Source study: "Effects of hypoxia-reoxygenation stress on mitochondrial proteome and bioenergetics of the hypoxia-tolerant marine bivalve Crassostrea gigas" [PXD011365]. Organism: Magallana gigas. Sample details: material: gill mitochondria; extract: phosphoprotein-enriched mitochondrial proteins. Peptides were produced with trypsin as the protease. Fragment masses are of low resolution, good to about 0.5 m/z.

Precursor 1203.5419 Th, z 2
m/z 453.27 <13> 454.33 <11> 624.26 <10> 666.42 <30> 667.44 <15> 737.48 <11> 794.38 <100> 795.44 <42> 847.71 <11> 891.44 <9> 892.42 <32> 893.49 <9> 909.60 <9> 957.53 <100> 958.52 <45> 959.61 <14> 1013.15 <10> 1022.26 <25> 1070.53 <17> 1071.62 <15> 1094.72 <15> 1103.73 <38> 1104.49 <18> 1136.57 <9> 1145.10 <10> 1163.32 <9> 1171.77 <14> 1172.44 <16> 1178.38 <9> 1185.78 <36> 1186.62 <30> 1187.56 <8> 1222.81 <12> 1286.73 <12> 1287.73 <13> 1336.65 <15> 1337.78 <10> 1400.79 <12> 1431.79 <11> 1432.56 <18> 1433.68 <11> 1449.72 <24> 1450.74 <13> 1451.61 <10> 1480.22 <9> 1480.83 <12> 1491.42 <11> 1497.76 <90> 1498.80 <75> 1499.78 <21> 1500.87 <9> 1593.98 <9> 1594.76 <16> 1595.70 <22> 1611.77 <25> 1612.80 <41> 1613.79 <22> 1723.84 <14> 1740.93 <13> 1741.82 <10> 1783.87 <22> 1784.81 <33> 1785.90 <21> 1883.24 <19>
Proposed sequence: SLYC(+57.02)VGDNPNTDIYGANVYDR
Certainty: almost certain
Modified residues: carbamidomethylation on C4
Chemical formula: C103H152N28O37S
Calculated monoisotopic mass: 2405.0594 Da
Precursor mass error: +4.1 ppm
Bonds covered: 14 of 20
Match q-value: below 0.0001
Order not shown by the fragments: S1-L2, C4-V5, G6-D7, N17-V18, Y19-R21
Assignments:
453.27 → y3
666.42 → y5
737.48 → y6
794.38 → y7
957.53 → y8
1070.53 → y9
1185.78 → y10
1286.73 → y11
1400.79 → y12
1497.76 → y13
1611.77 → y14
1783.87 → y16
1022.26 → y18 2+
1103.73 → y19 2+
909.60 → b8
1336.65 → b12
1449.72 → b13
1612.80 → b14
1740.93 → b16
1013.15 → y18-H2O 2+
1094.72 → y19-H2O 2+
891.44 → b8-H2O
1431.79 → b13-H2O
1595.70 → b14-NH3
1723.84 → b16-NH3
892.42 → b8-NH3 or y16 2+
1594.76 → b14-H2O or y14-NH3
667.44 → y5 iso1
958.52 → y8 iso1
1186.62 → y10 iso1
1337.78 → b12 iso1
1450.74 → b13 iso1
1498.80 → y13 iso1
1613.79 → b14 iso1
1741.82 → b16 iso1